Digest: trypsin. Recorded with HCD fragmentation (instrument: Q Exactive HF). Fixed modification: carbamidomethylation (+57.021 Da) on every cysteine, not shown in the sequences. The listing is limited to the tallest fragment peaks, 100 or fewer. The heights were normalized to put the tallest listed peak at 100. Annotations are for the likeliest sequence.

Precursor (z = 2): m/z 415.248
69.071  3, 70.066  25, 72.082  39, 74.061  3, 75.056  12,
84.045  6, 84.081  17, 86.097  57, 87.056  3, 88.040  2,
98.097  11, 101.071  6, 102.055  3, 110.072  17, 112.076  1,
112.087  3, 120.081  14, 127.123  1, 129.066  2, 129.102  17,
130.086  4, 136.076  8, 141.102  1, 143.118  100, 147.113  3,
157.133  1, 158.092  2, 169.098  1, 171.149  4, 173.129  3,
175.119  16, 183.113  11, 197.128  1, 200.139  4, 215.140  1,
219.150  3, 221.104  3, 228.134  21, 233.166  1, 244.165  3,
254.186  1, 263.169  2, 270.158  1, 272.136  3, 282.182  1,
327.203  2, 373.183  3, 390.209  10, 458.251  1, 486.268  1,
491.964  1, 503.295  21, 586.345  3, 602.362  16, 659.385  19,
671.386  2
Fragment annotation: 72.082 (imm(V)); 74.061 (imm(T)); 86.097 (imm(L/I)); 87.056 (imm(N)); 101.071 (a2); 112.087 (imm(R-NH3)); 129.066 (b2); 158.092 (y1-NH3); 175.119 (y1); 200.139 (a3); 228.134 (b3); 327.203 (b4); 486.268 (y4-NH3); 503.295 (y4); 602.362 (y5)
Sequences that fit:
  GAVVNLTR	0.80
  GAVVLNTR	0.10